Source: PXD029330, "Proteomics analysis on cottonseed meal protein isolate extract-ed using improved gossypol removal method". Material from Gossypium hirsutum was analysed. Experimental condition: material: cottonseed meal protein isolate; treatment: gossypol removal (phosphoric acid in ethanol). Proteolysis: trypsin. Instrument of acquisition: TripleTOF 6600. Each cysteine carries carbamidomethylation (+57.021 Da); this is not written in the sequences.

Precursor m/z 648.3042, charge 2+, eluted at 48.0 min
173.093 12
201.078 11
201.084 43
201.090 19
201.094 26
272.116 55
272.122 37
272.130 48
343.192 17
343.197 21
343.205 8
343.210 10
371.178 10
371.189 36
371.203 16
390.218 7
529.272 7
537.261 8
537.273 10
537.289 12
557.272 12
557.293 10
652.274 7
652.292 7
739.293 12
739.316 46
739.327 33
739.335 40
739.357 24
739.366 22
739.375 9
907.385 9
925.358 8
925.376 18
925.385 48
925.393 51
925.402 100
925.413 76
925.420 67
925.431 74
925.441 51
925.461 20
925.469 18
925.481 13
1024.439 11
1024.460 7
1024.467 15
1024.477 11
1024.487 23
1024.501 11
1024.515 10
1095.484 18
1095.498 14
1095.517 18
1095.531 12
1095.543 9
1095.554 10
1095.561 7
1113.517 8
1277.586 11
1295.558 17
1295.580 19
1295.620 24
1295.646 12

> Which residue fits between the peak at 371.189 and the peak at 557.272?
The observed gap, 186.083, agrees with the residue mass of tryptophan (W), 186.079.

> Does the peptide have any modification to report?
No, none to report.

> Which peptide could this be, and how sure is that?
- AEAVWSDFSQR - 99%

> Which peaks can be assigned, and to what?
m/z 173.09: a2
m/z 201.08: b2
m/z 272.12: b3
m/z 343.20: a4
m/z 371.19: b4
m/z 529.27: a5
m/z 537.27: y4
m/z 557.27: b5
m/z 652.29: y5
m/z 739.34: y6
m/z 907.39: y7-H2O
m/z 925.41: y7
m/z 1024.49: y8
m/z 1095.52: y9

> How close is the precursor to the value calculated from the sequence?
The error is -0.3 ppm relative to the theoretical m/z of 648.3044.

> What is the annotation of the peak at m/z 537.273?
The ion at m/z 537.273 is y4, corresponding to the last 4 residues (FSQR), charge 1+.

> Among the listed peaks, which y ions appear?
y4, y5, y6, y7, y8 and y9.